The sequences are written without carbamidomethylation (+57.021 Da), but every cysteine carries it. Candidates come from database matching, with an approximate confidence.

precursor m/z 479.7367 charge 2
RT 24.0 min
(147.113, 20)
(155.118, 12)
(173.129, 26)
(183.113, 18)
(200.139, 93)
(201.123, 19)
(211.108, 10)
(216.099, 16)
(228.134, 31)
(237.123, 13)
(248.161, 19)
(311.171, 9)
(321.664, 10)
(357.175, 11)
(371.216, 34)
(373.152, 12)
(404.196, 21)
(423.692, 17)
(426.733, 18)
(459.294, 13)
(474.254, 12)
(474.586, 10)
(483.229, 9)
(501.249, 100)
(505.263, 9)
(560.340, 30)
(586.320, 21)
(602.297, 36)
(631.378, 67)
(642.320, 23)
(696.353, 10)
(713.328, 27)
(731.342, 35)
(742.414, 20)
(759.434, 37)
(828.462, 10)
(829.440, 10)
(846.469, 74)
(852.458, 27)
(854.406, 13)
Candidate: NLETPPCK
Probability: 99%
Other possibilities: none
Molecular formula: C40H67N11O14S
Calculated mass: 957.4590 Da
Intensity explained: 38%
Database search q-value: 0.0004
Measured neutral mass: 957.459 Da
Identified fragments:
y4: 501.249
a2: 200.139
y5: 602.297
y6: 731.342
b2: 228.134
y6-H2O: 713.328
y3: 404.196
y1: 147.113
b3: 357.175
b2-NH3: 211.108

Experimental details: The sample material stems from Bos taurus. Sample conditions: material: testes parenchyma. The peptides come from proteins digested with trypsin. Spectra were recorded on Q Exactive using HCD fragmentation.